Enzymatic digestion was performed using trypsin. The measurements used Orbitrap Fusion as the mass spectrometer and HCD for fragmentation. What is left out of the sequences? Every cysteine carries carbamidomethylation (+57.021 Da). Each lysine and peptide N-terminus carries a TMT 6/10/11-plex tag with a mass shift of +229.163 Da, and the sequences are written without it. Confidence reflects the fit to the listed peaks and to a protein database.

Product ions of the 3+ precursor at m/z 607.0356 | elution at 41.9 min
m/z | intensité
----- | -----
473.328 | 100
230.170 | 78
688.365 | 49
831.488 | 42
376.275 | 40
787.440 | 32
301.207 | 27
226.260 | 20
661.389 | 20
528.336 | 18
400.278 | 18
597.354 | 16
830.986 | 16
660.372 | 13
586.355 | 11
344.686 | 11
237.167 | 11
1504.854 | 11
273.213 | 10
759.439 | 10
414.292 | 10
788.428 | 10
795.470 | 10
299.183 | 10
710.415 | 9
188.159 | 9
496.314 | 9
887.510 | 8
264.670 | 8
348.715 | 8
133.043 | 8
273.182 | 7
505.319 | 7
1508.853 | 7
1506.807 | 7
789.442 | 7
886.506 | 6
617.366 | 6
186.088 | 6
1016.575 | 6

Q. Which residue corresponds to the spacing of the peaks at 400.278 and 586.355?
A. Gap of 186.077 observed, consistent with residue mass 186.079 for tryptophan (W).

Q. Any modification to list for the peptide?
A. No, nothing to report.

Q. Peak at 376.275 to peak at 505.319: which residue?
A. The spacing of 129.044 matches glutamate (E), whose residue mass is 129.043.

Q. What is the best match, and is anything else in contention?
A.
1. AVWLEKEEK, probability 0.99

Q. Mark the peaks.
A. 230.170 -> whole tag; 273.213 -> a1; 301.207 -> b1; 376.275 -> y1; 400.278 -> b2; 496.314 -> y4²⁺; 505.319 -> y2; 586.355 -> b3; 710.415 -> y7²⁺

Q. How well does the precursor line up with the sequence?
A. The m/z calculates to 607.0359, so the error is -0.5 ppm.